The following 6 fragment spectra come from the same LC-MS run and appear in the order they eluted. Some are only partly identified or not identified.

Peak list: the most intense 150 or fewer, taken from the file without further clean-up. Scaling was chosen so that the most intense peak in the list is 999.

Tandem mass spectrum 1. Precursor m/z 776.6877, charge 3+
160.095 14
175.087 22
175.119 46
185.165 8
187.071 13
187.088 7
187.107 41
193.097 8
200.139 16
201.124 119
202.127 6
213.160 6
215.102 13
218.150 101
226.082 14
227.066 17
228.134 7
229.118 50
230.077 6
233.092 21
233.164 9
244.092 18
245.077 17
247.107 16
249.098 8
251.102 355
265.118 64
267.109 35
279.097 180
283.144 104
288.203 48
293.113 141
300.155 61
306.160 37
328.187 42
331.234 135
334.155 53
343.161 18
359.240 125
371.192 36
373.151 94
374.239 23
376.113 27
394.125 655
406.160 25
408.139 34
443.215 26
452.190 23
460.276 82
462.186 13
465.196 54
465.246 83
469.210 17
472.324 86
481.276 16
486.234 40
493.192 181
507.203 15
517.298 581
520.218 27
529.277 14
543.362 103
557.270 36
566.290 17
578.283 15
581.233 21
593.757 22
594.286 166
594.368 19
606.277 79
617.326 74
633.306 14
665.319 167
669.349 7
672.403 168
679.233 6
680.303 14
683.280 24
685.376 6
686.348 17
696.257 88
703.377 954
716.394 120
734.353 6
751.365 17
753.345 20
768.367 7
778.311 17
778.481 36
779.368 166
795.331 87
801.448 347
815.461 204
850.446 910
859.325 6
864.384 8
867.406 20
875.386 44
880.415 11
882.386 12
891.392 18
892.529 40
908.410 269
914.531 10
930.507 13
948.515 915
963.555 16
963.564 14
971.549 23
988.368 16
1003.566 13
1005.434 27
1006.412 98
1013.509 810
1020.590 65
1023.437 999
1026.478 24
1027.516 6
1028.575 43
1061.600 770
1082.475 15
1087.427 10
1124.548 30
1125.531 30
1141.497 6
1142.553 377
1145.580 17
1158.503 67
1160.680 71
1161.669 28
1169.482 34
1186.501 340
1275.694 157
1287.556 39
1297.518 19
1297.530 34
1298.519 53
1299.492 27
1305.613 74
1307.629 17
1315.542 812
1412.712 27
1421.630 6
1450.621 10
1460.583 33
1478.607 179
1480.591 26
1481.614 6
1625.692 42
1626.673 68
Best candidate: DLVYEANEDYEHFWGELAK [probable, 90%]
PTMs: none | Mass error: +1.3 ppm | Explained intensity: 24% | Protein's organism: Helicobacter pylori | Residues the ladder does not order: D1-L2, Y4-H12, A18-K19
Annotated peaks: y2-H2O = 200.139, a2 = 201.124, a2 iso1 = 202.127, y2 = 218.150, b2 = 229.118, int GEL = 300.155, b3 = 328.187, y3 = 331.234, int GELA = 371.192, int WGE = 373.151, int EDY = 408.139, y4 = 460.276, int WGEL = 486.234, y5 = 517.298, int FWGE = 520.218, y6-NH3 = 686.348, y6 = 703.377, y12-H2O++ = 753.345, y7 = 850.446, b18-H2O++ = 1082.475, a12 = 1450.621, b12-H2O = 1460.583, b12 = 1478.607
Likely co-fragmented peptide: DYDVLFEEAIALR, 2+, precursor 777.40. Ions: y1 = 175.119, b2 = 279.097, y2 = 288.203, y3 = 359.240, b3 = 394.125, y4 = 472.324, b4 = 493.192, y5 = 543.362, b5 = 606.277, y6 = 672.403, y7 = 801.448, b7 = 882.386, y8 = 948.515, y9 = 1061.600, y11 = 1275.694

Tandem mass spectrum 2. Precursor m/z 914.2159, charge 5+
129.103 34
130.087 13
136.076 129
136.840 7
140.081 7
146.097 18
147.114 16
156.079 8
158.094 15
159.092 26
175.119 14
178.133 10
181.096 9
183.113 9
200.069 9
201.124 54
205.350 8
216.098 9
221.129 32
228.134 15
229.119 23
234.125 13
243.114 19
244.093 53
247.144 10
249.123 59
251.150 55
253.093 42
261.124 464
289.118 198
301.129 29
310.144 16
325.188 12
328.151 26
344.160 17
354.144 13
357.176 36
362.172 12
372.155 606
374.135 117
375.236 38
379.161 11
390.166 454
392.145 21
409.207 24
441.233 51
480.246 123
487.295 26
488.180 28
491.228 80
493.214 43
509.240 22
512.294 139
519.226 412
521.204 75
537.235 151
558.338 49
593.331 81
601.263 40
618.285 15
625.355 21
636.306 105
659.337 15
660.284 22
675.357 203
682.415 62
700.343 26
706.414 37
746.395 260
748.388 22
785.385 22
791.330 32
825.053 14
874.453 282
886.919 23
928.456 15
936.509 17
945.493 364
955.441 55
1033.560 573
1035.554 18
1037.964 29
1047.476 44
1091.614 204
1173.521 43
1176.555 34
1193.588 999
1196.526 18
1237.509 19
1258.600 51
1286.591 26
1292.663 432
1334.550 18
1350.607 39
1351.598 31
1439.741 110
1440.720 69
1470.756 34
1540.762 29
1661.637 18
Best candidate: RM[+15.9949]GNANMIDSMIHDGLWDAFNDYHMGITADNVAQAYHISR [uncertain, 50%]; else RMGNANM[+15.9949]IDSMIHDGLWDAFNDYHMGITADNVAQAYHISR [outside chance, 35%]
Annotated peaks (first sequence): imm. Y = 136.076, y1-NH3 = 158.094, imm. W = 159.092, y1 = 175.119, y3 = 375.236, y4 = 512.294, b6 = 660.284, y5 = 675.357, y6 = 746.395, b7 = 791.330, y7 = 874.453, y8-NH3 = 928.456, y8 = 945.493, b9-CH4SO = 955.441, b11-CH4SO = 1173.521, b11 = 1237.509, b12-CH4SO = 1286.591, b12 = 1350.607

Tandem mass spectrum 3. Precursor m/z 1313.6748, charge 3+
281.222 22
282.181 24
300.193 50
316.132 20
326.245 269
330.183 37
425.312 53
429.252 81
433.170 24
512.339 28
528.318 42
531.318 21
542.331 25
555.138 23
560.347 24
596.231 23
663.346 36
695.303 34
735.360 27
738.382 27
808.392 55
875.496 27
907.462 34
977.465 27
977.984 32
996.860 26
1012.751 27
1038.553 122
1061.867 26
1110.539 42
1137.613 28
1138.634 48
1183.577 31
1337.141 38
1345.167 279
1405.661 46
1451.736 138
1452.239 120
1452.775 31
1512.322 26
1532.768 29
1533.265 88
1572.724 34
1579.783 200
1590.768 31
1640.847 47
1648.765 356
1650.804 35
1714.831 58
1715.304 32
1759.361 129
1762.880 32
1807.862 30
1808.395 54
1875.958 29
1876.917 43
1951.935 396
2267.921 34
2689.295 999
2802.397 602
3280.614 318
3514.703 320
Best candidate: LVIVSFTDYVLPNLALNDGSLDANYFQHRPYLDR [probable, 90%]
PTMs: none | Mass error: +0.6 ppm | Explained intensity: 66% | Residues the ladder does not order: L1-I3, T7-D8, P12-D18, G19-S20, L21-D22, A23-R29, P30-R34
Annotated peaks: int IVS-H2O = 282.181, int IVS = 300.193, b3 = 326.245, b4 = 425.312, b5 = 512.339, y5 = 663.346, b8 = 875.496, b9 = 1038.553, b10 = 1137.613, y23++ = 1345.167, y26++ = 1532.768, y26++ iso1 = 1533.265, y12 = 1579.783, y14 = 1807.862, y15-H2O = 1876.917, y16 = 1951.935, y23 = 2689.295, y24 = 2802.397, y28 = 3280.614, y30 = 3514.703

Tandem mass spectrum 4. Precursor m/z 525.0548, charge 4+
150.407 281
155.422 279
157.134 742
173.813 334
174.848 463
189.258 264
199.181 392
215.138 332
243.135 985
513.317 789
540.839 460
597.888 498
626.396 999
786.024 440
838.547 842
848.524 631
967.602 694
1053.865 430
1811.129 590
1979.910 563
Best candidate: ALENFSELLIEVILTHKK [probable, 90%]
PTMs: none | Mass error: +0.9 ppm | Explained intensity: 53% | Protein's organism: Helicobacter pylori | Residues the ladder does not order: A1-L9, V12-I13, T15-K18
Annotated peaks: a2 = 157.134, int LT = 215.138, int LE = 243.135, y4 = 513.317, y9++ = 540.839, y5 = 626.396, y7 = 838.547, y8 = 967.602

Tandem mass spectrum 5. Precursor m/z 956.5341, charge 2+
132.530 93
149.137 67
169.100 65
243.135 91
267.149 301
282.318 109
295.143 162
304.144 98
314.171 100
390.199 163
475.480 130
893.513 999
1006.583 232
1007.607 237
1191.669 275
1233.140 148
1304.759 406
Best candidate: FFLEALNALGTTQFVLK [probable, 90%]
PTMs: none | Mass error: +1.6 ppm | Explained intensity: 74% | Protein's organism: Helicobacter pylori | Residues the ladder does not order: L3-A5, N7-A8, G10-K17
Annotated peaks: int LE = 243.135, a2 = 267.149, b2 = 295.143, int LEA = 314.171, int FLE = 390.199, y8 = 893.513, y9 = 1006.583, y11 = 1191.669, y12 = 1304.759

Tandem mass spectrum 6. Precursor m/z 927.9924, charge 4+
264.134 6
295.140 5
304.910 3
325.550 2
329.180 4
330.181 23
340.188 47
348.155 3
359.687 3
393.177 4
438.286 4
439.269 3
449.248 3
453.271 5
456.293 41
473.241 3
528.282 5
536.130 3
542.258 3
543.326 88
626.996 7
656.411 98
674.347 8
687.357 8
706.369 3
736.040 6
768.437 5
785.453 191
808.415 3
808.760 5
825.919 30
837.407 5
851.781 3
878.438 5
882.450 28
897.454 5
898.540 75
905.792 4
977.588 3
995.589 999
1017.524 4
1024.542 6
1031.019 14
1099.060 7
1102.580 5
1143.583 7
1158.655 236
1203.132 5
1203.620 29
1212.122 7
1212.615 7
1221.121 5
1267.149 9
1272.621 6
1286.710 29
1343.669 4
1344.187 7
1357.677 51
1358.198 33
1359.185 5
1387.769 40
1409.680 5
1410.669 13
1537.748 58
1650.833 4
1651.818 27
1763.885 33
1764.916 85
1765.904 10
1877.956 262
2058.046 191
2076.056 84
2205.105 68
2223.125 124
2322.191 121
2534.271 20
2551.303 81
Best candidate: LLAEAFDHFVEHQLINPTFVTQYPIEISPLAR [probable, 90%]
PTMs: none | Mass error: +1.4 ppm | Explained intensity: 88% | Protein's organism: Helicobacter pylori | Residues the ladder does not order: L1-H8, F9-V10, I15-N16, P17-T18, P29-R32
Annotated peaks: int VTQ = 329.180, int PIE = 340.188, int EAF = 348.155, int TQY = 393.177, y4-H2O = 438.286, y4-NH3 = 439.269, int PIEI = 453.271, y4 = 456.293, y5 = 543.326, y6 = 656.411, int PTFVTQ = 674.347, y7 = 785.453, b21+++ = 808.415, b14++ = 825.919, b8 = 897.454, y8 = 898.540, y9 = 995.589, b10 = 1143.583, y10 = 1158.655, b21-NH3++ = 1203.620, b21++ = 1212.122, b21++ iso1 = 1212.615, b22-H2O++ = 1267.149, b11 = 1272.621, y11 = 1286.710, b23++ = 1357.677, y12 = 1387.769, b12 = 1409.680, b13 = 1537.748, b14 = 1650.833, b16 = 1877.956, b18-H2O = 2058.046, b18 = 2076.056, b19-H2O = 2205.105, b19 = 2223.125, b20 = 2322.191, b22-NH3 = 2534.271, b22 = 2551.303

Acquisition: Recorded for this sample: organism: Helicobacter pylori. The digesting enzyme was trypsin.